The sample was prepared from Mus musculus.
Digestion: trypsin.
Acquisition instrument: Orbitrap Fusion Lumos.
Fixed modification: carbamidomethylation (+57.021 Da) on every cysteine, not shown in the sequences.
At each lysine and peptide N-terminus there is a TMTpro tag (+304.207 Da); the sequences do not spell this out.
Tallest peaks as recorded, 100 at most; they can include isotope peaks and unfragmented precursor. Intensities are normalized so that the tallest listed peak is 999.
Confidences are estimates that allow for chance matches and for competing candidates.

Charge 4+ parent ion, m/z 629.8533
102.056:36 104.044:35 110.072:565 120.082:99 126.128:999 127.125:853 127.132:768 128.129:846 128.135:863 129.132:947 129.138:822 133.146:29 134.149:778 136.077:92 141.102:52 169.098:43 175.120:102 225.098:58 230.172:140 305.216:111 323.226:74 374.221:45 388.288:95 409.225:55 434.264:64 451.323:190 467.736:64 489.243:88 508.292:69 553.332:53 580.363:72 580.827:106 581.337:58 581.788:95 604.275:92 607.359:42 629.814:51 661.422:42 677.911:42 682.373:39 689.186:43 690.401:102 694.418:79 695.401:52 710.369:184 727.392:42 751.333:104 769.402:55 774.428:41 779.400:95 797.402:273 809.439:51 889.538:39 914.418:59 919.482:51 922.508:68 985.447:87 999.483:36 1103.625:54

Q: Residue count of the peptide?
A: Peptide length = 13 residues.

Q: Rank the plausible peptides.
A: EFESHLDKLDNEK (almost certain)

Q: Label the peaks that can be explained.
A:
102.056  E immonium
110.072  H immonium
120.082  F immonium
126.128  reporter
127.125  reporter
127.132  reporter
128.129  reporter
128.135  reporter
129.132  reporter
129.138  reporter
133.146  reporter
134.149  reporter
225.098  int SH
305.216  intact tag
434.264  b1
451.323  y1
467.736  b5^2
553.332  a2
580.363  y2
581.337  b2
581.788  b7^2
661.422  int LDK
677.911  y6^2
682.373  a3
694.418  y3
710.369  b3
779.400  b4-18
797.402  b4
809.439  y4
922.508  y5

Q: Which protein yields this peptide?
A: N-lysine methyltransferase SMYD2 (Smyd2, Q8R5A0), residues 133 to 145.

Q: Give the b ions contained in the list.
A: b1, b2, b3, b4, b5 and b7.

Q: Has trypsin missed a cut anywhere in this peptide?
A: Missed cleavages: 1; C-terminal to K8.